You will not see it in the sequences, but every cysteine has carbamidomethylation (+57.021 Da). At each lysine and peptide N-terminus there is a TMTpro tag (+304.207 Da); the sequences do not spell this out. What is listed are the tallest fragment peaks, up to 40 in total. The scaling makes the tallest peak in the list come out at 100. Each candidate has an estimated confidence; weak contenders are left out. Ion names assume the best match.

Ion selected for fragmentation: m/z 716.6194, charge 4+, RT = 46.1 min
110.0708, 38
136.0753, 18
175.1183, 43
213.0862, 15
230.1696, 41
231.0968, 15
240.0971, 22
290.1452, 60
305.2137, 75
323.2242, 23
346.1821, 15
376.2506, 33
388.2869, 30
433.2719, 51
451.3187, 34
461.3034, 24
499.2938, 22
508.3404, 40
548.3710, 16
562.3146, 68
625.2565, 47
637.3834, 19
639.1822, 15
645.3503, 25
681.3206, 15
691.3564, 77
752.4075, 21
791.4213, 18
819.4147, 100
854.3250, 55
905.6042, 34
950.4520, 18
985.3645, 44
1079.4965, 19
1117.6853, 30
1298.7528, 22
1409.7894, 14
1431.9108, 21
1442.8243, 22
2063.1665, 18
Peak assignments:
- 451.32: y_1
- 508.34: y_2
- 637.38: y_3
- 752.41: y_4
- 1298.75: y_6
- 433.27: b_1
- 562.31: b_2
- 691.36: b_3
- 819.41: b_4
- 950.45: b_5
- 1079.50: b_6
- 1409.79: y_7-NH3
- 791.42: a_4
- 305.21: tag ion
Best candidate: QEEQMETEQQNKDEGK [firm, 99%]
Chemical formula: C100[13C]21H198N26[15N]6O44S
Theoretical neutral mass: 2862.4487 Da
Error: -0.1 ppm
Explained intensity: 44%
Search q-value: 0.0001
Protein: PC4 and SFRS1-interacting protein (Psip1, Q99JF8)
Organism: Mus musculus
Precursor neutral mass: 2862.448 Da

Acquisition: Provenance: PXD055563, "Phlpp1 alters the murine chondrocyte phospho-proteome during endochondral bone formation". Taxonomy: Mus musculus. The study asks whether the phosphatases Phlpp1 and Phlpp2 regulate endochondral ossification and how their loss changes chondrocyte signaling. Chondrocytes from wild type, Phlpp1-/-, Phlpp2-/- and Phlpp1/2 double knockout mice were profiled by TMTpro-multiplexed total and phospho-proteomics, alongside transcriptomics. Experimental condition: material: chondrocytes; extract: total protein (unenriched); fraction: 12. Digestion enzyme: trypsin. Note that the instrument was Orbitrap Fusion Lumos.